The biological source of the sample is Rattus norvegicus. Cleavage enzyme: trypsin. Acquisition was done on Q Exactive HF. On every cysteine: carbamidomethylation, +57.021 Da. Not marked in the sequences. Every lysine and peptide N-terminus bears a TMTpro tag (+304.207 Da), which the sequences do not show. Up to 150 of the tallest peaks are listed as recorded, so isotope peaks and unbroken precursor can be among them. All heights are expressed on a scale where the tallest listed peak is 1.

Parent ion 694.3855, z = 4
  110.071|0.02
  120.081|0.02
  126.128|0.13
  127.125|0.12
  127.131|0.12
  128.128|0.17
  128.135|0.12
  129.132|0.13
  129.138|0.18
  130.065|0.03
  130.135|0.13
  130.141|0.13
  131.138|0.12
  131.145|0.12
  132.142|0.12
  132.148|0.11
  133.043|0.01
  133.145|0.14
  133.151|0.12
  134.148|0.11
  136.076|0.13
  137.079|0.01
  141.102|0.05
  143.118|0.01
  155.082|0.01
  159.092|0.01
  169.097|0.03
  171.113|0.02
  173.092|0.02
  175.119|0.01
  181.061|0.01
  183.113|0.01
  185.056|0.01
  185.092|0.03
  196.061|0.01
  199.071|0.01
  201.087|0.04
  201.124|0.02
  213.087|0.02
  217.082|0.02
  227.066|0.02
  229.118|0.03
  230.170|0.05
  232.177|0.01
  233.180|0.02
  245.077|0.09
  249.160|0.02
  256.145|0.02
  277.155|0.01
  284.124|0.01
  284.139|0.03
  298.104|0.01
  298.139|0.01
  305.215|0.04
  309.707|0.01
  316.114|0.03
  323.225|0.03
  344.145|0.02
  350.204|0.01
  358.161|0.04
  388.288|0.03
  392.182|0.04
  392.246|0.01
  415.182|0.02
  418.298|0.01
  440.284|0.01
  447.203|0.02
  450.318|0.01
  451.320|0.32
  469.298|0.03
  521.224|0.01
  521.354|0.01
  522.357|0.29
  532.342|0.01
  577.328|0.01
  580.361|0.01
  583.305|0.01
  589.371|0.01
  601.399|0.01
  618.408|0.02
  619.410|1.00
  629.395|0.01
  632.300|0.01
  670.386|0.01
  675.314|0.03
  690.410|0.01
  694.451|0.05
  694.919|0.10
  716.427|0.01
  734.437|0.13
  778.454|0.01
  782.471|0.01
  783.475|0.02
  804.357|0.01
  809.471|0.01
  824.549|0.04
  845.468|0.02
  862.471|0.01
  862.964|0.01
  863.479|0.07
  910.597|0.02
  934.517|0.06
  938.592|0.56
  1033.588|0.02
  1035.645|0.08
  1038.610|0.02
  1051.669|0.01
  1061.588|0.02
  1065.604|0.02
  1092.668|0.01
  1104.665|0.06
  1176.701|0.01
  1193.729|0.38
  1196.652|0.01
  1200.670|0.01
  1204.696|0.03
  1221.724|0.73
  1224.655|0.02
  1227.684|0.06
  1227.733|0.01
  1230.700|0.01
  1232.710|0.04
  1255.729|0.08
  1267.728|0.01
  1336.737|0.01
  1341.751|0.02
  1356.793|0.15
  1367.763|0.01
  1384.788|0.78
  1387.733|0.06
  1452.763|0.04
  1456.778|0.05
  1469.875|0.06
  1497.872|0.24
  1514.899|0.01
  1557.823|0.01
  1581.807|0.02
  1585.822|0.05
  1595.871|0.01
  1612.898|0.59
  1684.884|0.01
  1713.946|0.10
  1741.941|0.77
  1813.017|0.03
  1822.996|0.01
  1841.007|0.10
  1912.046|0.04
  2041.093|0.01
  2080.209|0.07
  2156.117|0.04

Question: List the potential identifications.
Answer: SKNPWYIDEVAEDPAK (99%)

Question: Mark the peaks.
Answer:
| m/z | ion |
|---|---|
| 126.128 | reporter |
| 127.125 | reporter |
| 127.131 | reporter |
| 128.128 | reporter |
| 128.135 | reporter |
| 129.132 | reporter |
| 129.138 | reporter |
| 130.135 | reporter |
| 130.141 | reporter |
| 131.138 | reporter |
| 131.145 | reporter |
| 132.142 | reporter |
| 132.148 | reporter |
| 133.145 | reporter |
| 133.151 | reporter |
| 134.148 | reporter |
| 136.076 | imm. Y |
| 137.079 | imm. Y iso1 |
| 141.102 | int PA-CO |
| 143.118 | int VA-CO |
| 159.092 | imm. W |
| 169.097 | int PA |
| 171.113 | int VA |
| 173.092 | int AE-CO |
| 185.092 | int DP-CO |
| 201.087 | int AE |
| 201.124 | int ID-CO |
| 213.087 | int DP |
| 217.082 | int DE-CO |
| 227.066 | int DE-H2O |
| 229.118 | int ID |
| 245.077 | int DE |
| 249.160 | int YI-CO |
| 256.145 | int PW-CO |
| 277.155 | int YI |
| 284.124 | int DPA |
| 284.139 | int PW |
| 298.104 | int AED-H2O |
| 305.215 | whole tag |
| 316.114 | int AED |
| 344.145 | int DEV |
| 358.161 | int IDE |
| 392.182 | int YID |
| 392.246 | b1 |
| 415.182 | int DEVA |
| 447.203 | int PWY |
| 451.320 | y1 |
| 521.224 | int YIDE |
| 522.357 | y2 |
| 601.399 | y3-H2O |
| 619.410 | y3 |
| 675.314 | int PWYID |
| 716.427 | y4-H2O |
| 734.437 | y4 |
| 804.357 | int PWYIDE |
| 824.549 | b2 |
| 845.468 | y5-H2O |
| 862.471 | b9-H2O++ |
| 862.964 | b9-NH3++ |
| 863.479 | y5 |
| 910.597 | a3 |
| 934.517 | y6 |
| 938.592 | b3 |
| 1033.588 | y7 |
| 1035.645 | b4 |
| 1193.729 | a5 |
| 1204.696 | b5-NH3 |
| 1221.724 | b5 |
| 1356.793 | a6 |
| 1367.763 | b6-NH3 |
| 1384.788 | b6 |
| 1469.875 | a7 |
| 1497.872 | b7 |
| 1595.871 | b8-NH3 |
| 1612.898 | b8 |
| 1713.946 | a9 |
| 1741.941 | b9 |
| 1813.017 | a10 |
| 1822.996 | b10-H2O |
| 1841.007 | b10 |
| 1912.046 | b11 |
| 2041.093 | b12 |
| 2156.117 | b13 |

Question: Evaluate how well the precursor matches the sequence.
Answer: Calculated m/z 694.3850 implies an error of +0.7 ppm.

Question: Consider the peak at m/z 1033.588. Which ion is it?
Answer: You are looking at y7 at m/z 1033.588, which corresponds to the last 7 residues (VAEDPAK), charge 1+.

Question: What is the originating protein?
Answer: Ubiquitin carboxyl-terminal hydrolase CYLD (Cyld, Q66H62), residues 368 to 383.